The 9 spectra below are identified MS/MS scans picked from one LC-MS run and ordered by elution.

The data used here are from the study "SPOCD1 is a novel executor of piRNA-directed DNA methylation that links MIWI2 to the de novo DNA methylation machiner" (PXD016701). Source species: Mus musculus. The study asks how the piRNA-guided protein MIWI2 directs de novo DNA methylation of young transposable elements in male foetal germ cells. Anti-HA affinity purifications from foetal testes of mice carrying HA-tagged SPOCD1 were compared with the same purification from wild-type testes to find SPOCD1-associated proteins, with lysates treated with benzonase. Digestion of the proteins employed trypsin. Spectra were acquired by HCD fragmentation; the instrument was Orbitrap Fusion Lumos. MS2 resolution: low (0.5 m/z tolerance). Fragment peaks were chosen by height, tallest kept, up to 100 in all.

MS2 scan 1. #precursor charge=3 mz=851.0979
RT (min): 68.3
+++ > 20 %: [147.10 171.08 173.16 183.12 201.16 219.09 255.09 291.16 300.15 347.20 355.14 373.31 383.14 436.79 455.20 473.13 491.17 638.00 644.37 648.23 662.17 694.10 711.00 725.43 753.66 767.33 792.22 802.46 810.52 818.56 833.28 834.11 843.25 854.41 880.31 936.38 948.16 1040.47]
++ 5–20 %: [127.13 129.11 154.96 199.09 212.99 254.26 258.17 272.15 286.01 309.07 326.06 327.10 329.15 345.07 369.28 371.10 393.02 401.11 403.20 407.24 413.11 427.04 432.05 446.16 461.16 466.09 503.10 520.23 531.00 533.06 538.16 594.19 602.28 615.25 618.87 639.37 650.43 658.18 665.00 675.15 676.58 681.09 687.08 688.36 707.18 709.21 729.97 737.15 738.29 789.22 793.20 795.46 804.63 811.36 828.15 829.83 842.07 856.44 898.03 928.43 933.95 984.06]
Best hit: AEVTAPSTSSSATSSPEGPLPARPPR via the M+1 peak
Reliability: near certain, 99%
Bonds covered: 10 of 25; Measured neutral mass: 2550.272 Da (M+1 peak)
Fragment annotation:
| m/z | ion |
|---|---|
| 173.16 | a2 |
| 183.12 | b2-18 |
| 201.16 | b2 |
| 272.15 | y2 |
| 300.15 | b3 |
| 369.28 | y3 |
| 401.11 | b4 |
| 639.37 | b14^2+ |
| 681.09 | y13^2+ |
| 810.52 | y16^2+ |
| 948.16 | y19^2+ |
| 1040.47 | y21^2+ |

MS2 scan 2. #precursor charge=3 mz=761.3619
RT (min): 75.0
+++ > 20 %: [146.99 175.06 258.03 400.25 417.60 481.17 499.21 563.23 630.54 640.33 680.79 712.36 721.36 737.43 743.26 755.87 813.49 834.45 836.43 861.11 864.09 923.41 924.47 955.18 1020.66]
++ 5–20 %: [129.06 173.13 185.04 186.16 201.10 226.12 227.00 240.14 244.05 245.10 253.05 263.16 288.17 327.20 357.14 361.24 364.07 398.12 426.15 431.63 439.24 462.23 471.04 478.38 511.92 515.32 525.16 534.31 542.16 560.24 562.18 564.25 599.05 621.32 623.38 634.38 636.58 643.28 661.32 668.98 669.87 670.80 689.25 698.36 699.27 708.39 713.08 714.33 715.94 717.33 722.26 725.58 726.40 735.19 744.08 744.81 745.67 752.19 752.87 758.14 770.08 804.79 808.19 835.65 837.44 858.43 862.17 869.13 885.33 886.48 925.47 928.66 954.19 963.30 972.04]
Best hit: SSTVSVHDPFSDVSDSAYPKR via the M+1 peak
Reliability: near certain, 99%
Bonds covered: 11 of 20; Protein's organism: Mus musculus; Measured neutral mass: 2281.064 Da (M+1 peak)
Fragment annotation:
| m/z | ion |
|---|---|
| 175.06 | y1 or b2 |
| 357.14 | b4-18 |
| 400.25 | y3 |
| 462.23 | b5 |
| 563.23 | y4 |
| 634.38 | y5 |
| 698.36 | b7 |
| 721.36 | y6 |
| 722.26 | y6 13C |
| 813.49 | b8 |
| 836.43 | y7 |
| 837.44 | y7 13C |
| 861.11 | y15^2+ |
| 923.41 | y8 |
| 924.47 | y8 13C |
| 954.19 | y17^2+ |

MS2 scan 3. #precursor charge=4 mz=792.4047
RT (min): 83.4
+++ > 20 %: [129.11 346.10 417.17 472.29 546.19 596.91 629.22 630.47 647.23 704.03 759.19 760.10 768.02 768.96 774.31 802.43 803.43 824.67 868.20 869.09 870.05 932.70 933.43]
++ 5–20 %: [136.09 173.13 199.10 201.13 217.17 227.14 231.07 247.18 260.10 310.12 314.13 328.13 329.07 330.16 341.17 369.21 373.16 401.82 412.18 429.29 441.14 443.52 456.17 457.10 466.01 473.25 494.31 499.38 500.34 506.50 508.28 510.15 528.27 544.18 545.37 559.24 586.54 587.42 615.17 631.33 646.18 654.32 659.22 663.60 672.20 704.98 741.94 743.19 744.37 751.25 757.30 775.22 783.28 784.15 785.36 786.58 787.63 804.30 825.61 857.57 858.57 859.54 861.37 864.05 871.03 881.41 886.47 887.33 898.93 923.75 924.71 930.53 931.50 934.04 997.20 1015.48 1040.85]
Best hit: MKLVSPETEASEESLQFSLEKPTTAERK via the M+1 peak
Reliability: near certain, 99%
Bonds covered: 16 of 27; Measured neutral mass: 3165.590 Da (M+1 peak)
Fragment annotation:
| m/z | ion |
|---|---|
| 129.11 | y1-18 |
| 260.10 | b2 |
| 373.16 | b3 |
| 401.82 | y7^2+ |
| 472.29 | b4 |
| 473.25 | b4 13C |
| 508.28 | b9^2+ |
| 559.24 | b5 |
| 630.47 | y11^2+ |
| 704.03 | y12^2+ |
| 760.10 | b14^2+ |
| 768.02 | y13^2+ |
| 802.43 | y7 |
| 803.43 | y7 13C |
| 824.67 | y14^2+ |
| 868.20 | y15^2+ |
| 870.05 | y23^3+ |
| 886.47 | b8 |
| 887.33 | b8 13C |
| 930.53 | y8 |
| 931.50 | y8 13C |
| 932.70 | y16^2+ |
| 997.20 | y17^2+ |
| 1015.48 | b9 |
| 1040.85 | y18^2+ |

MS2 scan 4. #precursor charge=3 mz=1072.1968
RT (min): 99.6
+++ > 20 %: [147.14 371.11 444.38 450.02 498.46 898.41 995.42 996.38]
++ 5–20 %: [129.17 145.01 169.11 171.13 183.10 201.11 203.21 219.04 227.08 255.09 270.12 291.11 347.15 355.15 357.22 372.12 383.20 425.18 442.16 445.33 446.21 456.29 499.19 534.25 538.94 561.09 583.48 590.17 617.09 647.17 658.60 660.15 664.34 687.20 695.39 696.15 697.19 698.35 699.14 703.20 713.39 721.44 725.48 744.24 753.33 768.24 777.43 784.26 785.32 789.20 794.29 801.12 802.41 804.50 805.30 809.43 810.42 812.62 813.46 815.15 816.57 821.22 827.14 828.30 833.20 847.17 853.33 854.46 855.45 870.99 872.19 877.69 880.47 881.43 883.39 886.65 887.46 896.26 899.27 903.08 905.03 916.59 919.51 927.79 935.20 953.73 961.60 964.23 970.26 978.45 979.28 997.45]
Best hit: GVLSQAM[+15.9949]VMC[+57.0215]ASSPEKVEILAPPNGSVPGDR via the M+2 peak
Reliability: very likely, 95%
Bonds covered: 9 of 30; Protein's organism: Mus musculus; Measured neutral mass: 3213.569 Da (M+2 peak)
Fragment annotation:
| m/z | ion |
|---|---|
| 129.17 | a2 |
| 270.12 | b3 |
| 347.15 | y3 |
| 357.22 | b4 |
| 444.38 | y4 |
| 445.33 | y4 13C |
| 498.46 | y10^2+ |
| 687.20 | y7 |
| 703.20 | b7 |
| 802.41 | b8 |
| 898.41 | y9 |
| 899.27 | y9 13C |
| 978.45 | y10-17 |
| 995.42 | y10 |
| 996.38 | y10 13C |

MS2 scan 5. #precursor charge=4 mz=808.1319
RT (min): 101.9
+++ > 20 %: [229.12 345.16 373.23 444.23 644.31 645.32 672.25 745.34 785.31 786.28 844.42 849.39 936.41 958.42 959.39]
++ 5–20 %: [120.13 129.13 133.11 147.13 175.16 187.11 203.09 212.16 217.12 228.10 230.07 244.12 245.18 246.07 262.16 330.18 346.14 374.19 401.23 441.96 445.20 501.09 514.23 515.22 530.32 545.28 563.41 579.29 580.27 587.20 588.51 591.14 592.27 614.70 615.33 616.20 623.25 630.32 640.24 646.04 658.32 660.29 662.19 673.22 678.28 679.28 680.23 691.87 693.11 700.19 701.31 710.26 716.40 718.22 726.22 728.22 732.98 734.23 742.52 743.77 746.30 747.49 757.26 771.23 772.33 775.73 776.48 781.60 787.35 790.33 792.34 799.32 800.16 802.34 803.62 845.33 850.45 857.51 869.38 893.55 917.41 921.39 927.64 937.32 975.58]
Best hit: RSDSPEIPFQAATGSSDGLDSSSSGNSFVGLR via the M+1 peak
Reliability: near certain, 98%
Bonds covered: 13 of 31; Measured neutral mass: 3228.498 Da (M+1 peak)
Fragment annotation:
| m/z | ion |
|---|---|
| 120.13 | F immonium |
| 175.16 | y1 |
| 244.12 | b2 |
| 345.16 | y3 |
| 444.23 | y4 |
| 445.20 | y4 13C |
| 515.22 | b9^2+ or a5 |
| 579.29 | b10^2+ |
| 614.70 | b11^2+ |
| 660.29 | y6-18 |
| 672.25 | b6 |
| 673.22 | b6 13C |
| 678.28 | y6 |
| 679.28 | y6 13C |
| 785.31 | b7 |
| 786.28 | b7 13C |
| 792.34 | y7 |
| 799.32 | y16^2+ |
| 849.39 | y8 |
| 850.45 | y8 13C |
| 936.41 | y9 |
| 937.32 | y9 13C |

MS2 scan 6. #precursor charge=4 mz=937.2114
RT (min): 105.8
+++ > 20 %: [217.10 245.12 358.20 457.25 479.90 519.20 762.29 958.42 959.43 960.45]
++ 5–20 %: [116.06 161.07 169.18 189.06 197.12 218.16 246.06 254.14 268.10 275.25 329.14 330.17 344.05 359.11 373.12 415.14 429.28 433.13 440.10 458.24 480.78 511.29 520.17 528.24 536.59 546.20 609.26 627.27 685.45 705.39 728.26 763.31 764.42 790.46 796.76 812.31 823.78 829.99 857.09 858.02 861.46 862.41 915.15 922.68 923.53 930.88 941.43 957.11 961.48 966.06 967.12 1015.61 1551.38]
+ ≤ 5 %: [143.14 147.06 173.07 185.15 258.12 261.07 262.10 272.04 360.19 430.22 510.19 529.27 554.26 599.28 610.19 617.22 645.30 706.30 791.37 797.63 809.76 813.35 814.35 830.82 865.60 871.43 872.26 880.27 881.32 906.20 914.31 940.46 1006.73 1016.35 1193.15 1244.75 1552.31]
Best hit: STPFIVPSSPTEQGGRKDEPMDMSVIPVGGEPFQK via the M+1 peak
Reliability: very likely, 90%
Bonds covered: 13 of 34; Measured neutral mass: 3744.816 Da (M+1 peak)
Fragment annotation:
| m/z | ion |
|---|---|
| 147.06 | y1 |
| 161.07 | a2 |
| 189.06 | b2 |
| 217.10 | b4^2+ |
| 268.10 | b3-18 |
| 275.25 | y2 |
| 433.13 | b4 |
| 479.90 | y9^2+ |
| 519.20 | y4 |
| 520.17 | y4 13C |
| 528.24 | b5-18 |
| 529.27 | b5-18 13C |
| 546.20 | b5 |
| 627.27 | b6-18 |
| 645.30 | b6 |
| 705.39 | y6 |
| 706.30 | y6 13C |
| 762.29 | y7 |
| 763.31 | y7 13C |
| 829.99 | b23^3+ |
| 861.46 | y8 |
| 862.41 | y8 13C |
| 930.88 | y17^2+ |
| 940.46 | y9-18 |
| 941.43 | y9-17 |
| 958.42 | y9 |
| 959.43 | y9 13C |
| 1244.75 | b23^2+ |

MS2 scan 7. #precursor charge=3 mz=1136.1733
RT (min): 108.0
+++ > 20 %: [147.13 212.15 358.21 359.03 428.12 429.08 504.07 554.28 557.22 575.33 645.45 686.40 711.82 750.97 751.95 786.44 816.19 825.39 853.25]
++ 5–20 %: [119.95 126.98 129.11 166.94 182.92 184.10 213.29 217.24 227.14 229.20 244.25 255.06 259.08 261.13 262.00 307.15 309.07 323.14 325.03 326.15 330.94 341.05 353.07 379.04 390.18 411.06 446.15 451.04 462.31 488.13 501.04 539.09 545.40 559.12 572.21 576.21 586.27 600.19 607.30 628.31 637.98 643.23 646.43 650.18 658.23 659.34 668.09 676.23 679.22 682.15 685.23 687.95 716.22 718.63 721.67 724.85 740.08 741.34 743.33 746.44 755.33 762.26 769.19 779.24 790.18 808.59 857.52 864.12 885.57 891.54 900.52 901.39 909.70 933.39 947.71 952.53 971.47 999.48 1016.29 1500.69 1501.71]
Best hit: IGEFC[+57.0215]M[+15.9949]VYSEVPNFSEPNPEYNTQQAPNK via the M+1 peak
Reliability: very likely, 90%
Bonds covered: 13 of 28; Protein's organism: Mus musculus; Measured neutral mass: 3405.498 Da (M+1 peak)
Fragment annotation:
| m/z | ion |
|---|---|
| 119.95 | F immonium |
| 129.11 | y1-18 |
| 147.13 | y1 |
| 261.13 | y2 |
| 358.21 | y3 |
| 429.08 | y4 |
| 557.22 | y5 |
| 607.30 | b5 |
| 645.45 | y11^2+ |
| 685.23 | y6 |
| 750.97 | y13^2+ |
| 786.44 | y7 |
| 853.25 | b7 |
| 900.52 | y8 |
| 901.39 | y8 13C |
| 1016.29 | b8 |
| 1500.69 | y13 |
| 1501.71 | y13 13C |

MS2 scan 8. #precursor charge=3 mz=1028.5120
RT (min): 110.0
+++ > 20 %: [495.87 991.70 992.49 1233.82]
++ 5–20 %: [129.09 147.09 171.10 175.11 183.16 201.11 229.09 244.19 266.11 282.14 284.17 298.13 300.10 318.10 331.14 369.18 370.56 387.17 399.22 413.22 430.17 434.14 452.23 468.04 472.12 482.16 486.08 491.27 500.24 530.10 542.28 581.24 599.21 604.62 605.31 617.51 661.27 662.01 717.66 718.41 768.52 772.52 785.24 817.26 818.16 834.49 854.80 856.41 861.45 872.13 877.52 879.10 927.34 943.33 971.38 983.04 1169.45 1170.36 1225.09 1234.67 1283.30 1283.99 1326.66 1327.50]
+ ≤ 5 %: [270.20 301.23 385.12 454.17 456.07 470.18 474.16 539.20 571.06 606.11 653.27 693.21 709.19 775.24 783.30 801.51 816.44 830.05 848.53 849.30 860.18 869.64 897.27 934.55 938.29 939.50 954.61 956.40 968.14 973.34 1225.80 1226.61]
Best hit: LSTESVQDQLPYSVTLISMPATTEC[+57.0215]RR via the M+1 peak
Reliability: near certain, 99%
Bonds covered: 11 of 26; Measured neutral mass: 3082.514 Da (M+1 peak)
Fragment annotation:
| m/z | ion |
|---|---|
| 175.11 | y1 |
| 183.16 | b2-18 |
| 201.11 | b2 |
| 284.17 | b3-18 |
| 331.14 | y2 |
| 413.22 | b4-18 |
| 491.27 | y3 |
| 495.87 | y8^2+ |
| 500.24 | b5-18 |
| 661.27 | y11^2+ or y17^3+ |
| 768.52 | y13^2+ |
| 861.45 | y15^2+ |
| 971.38 | b9-17 |
| 991.70 | y17^2+ |
| 1225.09 | y21-17^2+ or y21-18^2+ |
| 1233.82 | y21^2+ |
| 1283.30 | y22^2+ |
| 1326.66 | y23^2+ |

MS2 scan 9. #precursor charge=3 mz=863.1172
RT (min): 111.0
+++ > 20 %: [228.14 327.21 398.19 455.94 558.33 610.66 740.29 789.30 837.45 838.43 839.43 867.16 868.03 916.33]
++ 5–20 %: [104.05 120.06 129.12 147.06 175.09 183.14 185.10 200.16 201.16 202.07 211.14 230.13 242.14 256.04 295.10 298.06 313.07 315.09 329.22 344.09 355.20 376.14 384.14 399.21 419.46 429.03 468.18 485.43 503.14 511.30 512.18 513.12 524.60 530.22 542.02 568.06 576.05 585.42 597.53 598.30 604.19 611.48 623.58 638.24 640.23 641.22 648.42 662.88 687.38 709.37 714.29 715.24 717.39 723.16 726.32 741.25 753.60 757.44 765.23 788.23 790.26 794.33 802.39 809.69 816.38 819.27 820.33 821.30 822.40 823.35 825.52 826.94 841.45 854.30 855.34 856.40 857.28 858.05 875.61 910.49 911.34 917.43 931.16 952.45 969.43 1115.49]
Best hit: LPIGNTIQPSQAATFMNDAIEKAR via the M+1 peak
Reliability: near certain, 99%
Bonds covered: 8 of 23; Protein's organism: Mus musculus; Measured neutral mass: 2586.330 Da (M+1 peak)
Fragment annotation:
| m/z | ion |
|---|---|
| 104.05 | M immonium |
| 120.06 | F immonium |
| 175.09 | y1 |
| 183.14 | a2 |
| 211.14 | b2 |
| 228.14 | y2-18 |
| 419.46 | b8^2+ |
| 503.14 | y4 |
| 687.38 | y6 |
| 709.37 | b7 |
| 802.39 | y7 |
| 826.94 | y15^2+ or b16-18^2+ |
| 837.45 | b8 |
| 875.61 | y16^2+ |
| 916.33 | y8 |
| 917.43 | y8 13C |